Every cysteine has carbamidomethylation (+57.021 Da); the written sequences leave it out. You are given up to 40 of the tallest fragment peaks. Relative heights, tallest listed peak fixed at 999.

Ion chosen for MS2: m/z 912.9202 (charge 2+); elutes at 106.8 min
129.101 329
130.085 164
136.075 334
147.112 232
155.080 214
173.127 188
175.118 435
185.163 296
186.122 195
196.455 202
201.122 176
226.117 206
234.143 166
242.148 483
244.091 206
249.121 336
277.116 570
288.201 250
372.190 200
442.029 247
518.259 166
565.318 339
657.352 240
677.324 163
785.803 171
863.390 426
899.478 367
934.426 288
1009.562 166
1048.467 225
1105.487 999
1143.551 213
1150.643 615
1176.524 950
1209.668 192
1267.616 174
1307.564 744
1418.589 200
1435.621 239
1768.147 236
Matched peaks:
175.12,y1
242.15,int(IQ)
249.12,a2
277.12,b2
372.19,b3-H2O
518.26,b4
677.32,y5
863.39,y7
934.43,y8
1048.47,y9
1105.49,y10
1176.52,y11
1307.56,y12
1418.59,y13-NH3
1435.62,y13
Possible peptides: {"EFIQMAGNAGEMELER": "99%"}
Mods: none | Error: +4.2 ppm | Explained intensity: 51% | Backbone bonds with an ion: 10 of 15 | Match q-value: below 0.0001 | Residues whose order the peaks leave open: E1-F2, G10-E11, M12-E15

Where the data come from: The biological source of the sample is Sparus aurata. Sample conditions: material: skin mucus; treatment: repeated net-handling. Cleavage enzyme: trypsin. Run on Q Exactive.